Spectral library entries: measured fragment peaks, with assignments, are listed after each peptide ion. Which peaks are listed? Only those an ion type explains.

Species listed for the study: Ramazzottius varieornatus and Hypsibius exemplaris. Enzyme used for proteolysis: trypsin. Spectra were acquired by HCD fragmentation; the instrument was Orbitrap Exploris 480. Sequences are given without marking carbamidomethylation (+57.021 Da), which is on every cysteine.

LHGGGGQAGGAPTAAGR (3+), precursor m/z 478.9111
158.0931 29 y1-NH3
171.1131 66 PT-CO internal
175.1189 35 y1
186.0873 83 GQ internal
199.1069 40 PT internal
229.1289 27 y5-H2O^2
232.1395 20 y2
251.1506 81 b2
252.1326 19 APT-H2O internal
270.1451 19 APT internal
277.6549 16 y6-H2O^2
286.6614 540 y6^2
303.1771 52 y3
304.1492 102 b7^2
322.1774 19 y7^2
331.1581 48 b8-NH3^2
339.6690 122 b8^2
359.6674 59 b9-NH3^2
368.1817 128 b9^2
374.2176 171 y4
388.1791 36 b10-NH3^2
396.6916 27 b10^2
422.2186 32 b5
475.2624 275 y5
554.3039 66 y6-H2O
555.2935 52 y6-NH3
572.3154 999 y6
579.2984 30 a7
607.2941 290 b7
643.3542 47 y7
650.3367 21 a8
678.3333 47 b8
700.3694 110 y8
735.3580 21 b9
757.3989 167 y9
774.3663 24 b10-H2O
775.3542 35 b10-NH3
792.3749 271 b10
828.4293 68 y10
835.4158 61 a11
846.3805 25 b11-NH3
863.4088 84 b11
How sure: 99%

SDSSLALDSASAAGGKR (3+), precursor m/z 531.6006
157.1334 316 LA-CO internal
159.0763 49 SA internal
173.1283 137 SL-CO internal
175.0714 489 a2
175.1190 147 y1
185.0553 59 b2-H2O
185.1284 257 LA internal
201.1240 187 SL internal
203.0664 804 b2
229.1183 81 LD internal
244.6525 54 y5^2
270.1447 257 SSL-H2O internal
272.0887 224 b3-H2O
272.1609 140 SLA internal
280.1709 44 y6^2
288.1558 123 SSL internal
290.0972 120 b3
298.1407 47 LDS-H2O internal
300.1561 109 ALD internal
316.1507 58 LDS internal
323.6861 118 y7^2
359.1216 172 b4-H2O
359.1944 169 SSLA internal
377.1292 43 b4
387.1883 49 ALDS internal
402.7209 178 y9^2
417.2567 242 y4
451.2313 47 y10-H2O^2
460.2332 259 y10^2
472.2000 46 b5-H2O
488.2942 338 y5
507.7698 56 y11-H2O^2
516.7761 393 y11^2
552.2930 546 y12^2
559.3307 346 y6
561.2492 35 b6
608.8359 192 y13^2
646.3627 698 y7
652.3544 84 y14^2
695.8658 150 y15^2
717.4007 343 y8
804.4337 507 y9
901.4454 64 y10-H2O
919.4596 999 y10
1032.5432 354 y11
1103.5790 204 y12
How sure: 99%

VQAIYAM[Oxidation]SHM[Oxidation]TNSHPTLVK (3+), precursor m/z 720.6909
157.1336 53 AI-CO internal
185.1285 56 AI internal
200.1035 55 QA internal
200.1401 41 a2
211.1076 276 b2-NH3
228.1343 999 b2
246.1818 77 y2
294.1819 52 PTL-H2O internal
299.1712 536 b3
312.1928 52 PTL internal
313.1871 66 QAI internal
348.1923 71 AIY internal
359.2650 56 y3
384.2604 63 a4
412.2578 65 b4
557.3661 442 y5
640.8276 54 y11^2
684.3424 68 y12^2
694.4310 44 y6
725.8629 91 y13-CH4SO^2
757.8619 78 y13^2
842.9087 373 y15-CH4SO^2
865.9056 61 y15-H2O^2
874.9093 436 y15^2
895.4922 52 y8
899.4478 198 y16-CH4SO^2
931.4517 207 y16^2
934.9692 644 y17-CH4SO^2
966.9684 584 y17^2
996.5517 93 y9
1022.4861 114 y18-NH3^2
1079.5802 72 y10-CH4SO
1143.5823 79 y10
1280.6431 50 y11
1303.6768 50 y12-CH4SO
1367.6639 84 y12
How sure: 99%

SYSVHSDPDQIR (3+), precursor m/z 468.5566
158.0921 13 y1-NH3
159.1127 95 SV-CO internal
175.1187 66 y1
187.1075 16 SV internal
213.0873 12 DP internal
223.1078 999 a2
225.0973 58 HS internal
237.1344 39 VH internal
251.1030 70 b2
288.2025 24 y2
306.1561 79 SVH-H2O internal
314.6737 49 y5^2
322.1155 15 HSD-H2O internal
324.1662 117 SVH internal
340.1245 95 HSD internal
341.1426 19 PDQ internal
379.6583 10 b7-H2O^2
399.2388 25 y3-NH3
411.1998 20 SVHS internal
416.2619 130 y3
439.1967 15 VHSD internal
475.2274 150 y8-H2O^2
484.2333 390 y8^2
524.7588 11 y9-H2O^2
531.2915 61 y4
533.7666 21 y9^2
568.2801 44 y10-H2O^2
577.2838 146 y10^2
611.3141 22 y5-NH3
628.3412 495 y5
649.8107 16 y11-H2O^2
658.8180 29 y11^2
743.3677 88 y6
758.3126 11 b7-H2O
776.3212 13 b7
812.3943 16 y7-H2O
830.4008 290 y7
949.4488 10 y8-H2O
967.4624 81 y8
How sure: 99%